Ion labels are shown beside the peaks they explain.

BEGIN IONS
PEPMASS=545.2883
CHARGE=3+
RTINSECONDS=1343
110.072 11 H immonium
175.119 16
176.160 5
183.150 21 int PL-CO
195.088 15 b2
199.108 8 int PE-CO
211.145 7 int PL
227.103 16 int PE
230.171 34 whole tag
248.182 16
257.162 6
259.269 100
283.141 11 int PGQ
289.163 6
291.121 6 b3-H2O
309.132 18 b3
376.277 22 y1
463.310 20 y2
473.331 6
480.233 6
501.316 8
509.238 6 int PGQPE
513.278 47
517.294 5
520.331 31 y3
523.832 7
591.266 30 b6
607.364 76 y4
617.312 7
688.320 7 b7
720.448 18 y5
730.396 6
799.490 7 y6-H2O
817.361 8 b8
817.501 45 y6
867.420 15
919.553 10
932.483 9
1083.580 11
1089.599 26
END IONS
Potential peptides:
1) GHNPGQPEPLSGSK(tmt) (confidence 0.99)
Elemental formula: C67[13C]4H113N20[15N]O23
Theoretical neutral mass: 1632.8423 Da
Precursor error: +0.5 ppm
Share of listed intensity explained: 57%
Bonds covered: 10 of 13
Protein match: Small, acid-soluble spore protein P (sspP, P71032)
Observed mass: 1632.843 Da
Residues the ladder does not order: G1-H2, P4-Q6

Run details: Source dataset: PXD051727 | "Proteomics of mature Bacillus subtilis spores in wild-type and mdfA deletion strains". Source organism: Bacillus subtilis PY79. Sample conditions: strain: PY79; material: mature spores; extract: high pH reversed-phase peptide fraction; fraction: 4. Digestion of the proteins employed trypsin. The instrument in this experiment was Orbitrap Fusion.